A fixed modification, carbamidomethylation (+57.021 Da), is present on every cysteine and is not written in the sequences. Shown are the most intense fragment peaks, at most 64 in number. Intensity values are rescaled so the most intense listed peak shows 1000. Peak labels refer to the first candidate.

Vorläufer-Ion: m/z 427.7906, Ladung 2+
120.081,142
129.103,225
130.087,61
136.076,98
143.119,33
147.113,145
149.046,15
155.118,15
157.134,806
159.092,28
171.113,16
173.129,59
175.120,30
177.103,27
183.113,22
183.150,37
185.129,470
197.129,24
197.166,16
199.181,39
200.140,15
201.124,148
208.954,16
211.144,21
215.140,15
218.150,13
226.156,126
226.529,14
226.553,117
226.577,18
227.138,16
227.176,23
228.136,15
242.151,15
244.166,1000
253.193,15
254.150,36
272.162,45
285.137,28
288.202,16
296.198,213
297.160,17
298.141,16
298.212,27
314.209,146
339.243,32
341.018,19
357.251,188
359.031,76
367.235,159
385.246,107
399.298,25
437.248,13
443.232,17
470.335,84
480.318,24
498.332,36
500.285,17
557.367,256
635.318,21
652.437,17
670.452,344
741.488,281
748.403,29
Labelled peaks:
147.113	y(1)
244.166	y(2)
357.251	y(3)
470.335	y(4)
557.367	y(5)
670.452	y(6)
741.488	y(7)
185.129	b(2)
298.212	b(3)
385.246	b(4)
498.332	b(5)
129.103	y(1)-H2O
130.087	y(1)-NH3
226.156	y(2)-H2O
227.138	y(2)-NH3
339.243	y(3)-H2O
652.437	y(6)-H2O
367.235	b(4)-H2O
480.318	b(5)-H2O
157.134	a(2)
173.129	int(LS-CO)
183.113	int(LS-H2O)
183.150	int(LP-CO)
199.181	int(IL-CO)
201.124	int(LS)
211.144	int(LP)
227.176	int(IL)
254.150	int(ALS-H2O)
272.162	int(ALS)
296.198	int(LSI-H2O)
314.209	int(LSI)
Likeliest peptide: LALSILPK [99%]
Precursor error: +3.5 ppm
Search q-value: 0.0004

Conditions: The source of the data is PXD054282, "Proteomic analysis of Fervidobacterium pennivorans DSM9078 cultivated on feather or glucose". Origin (species): Fervidobacterium pennivorans DSM 9078. Sample conditions: strain: DSM 9078; genome: CP003260. The digesting enzyme was trypsin. Instrument | Orbitrap Exploris 480.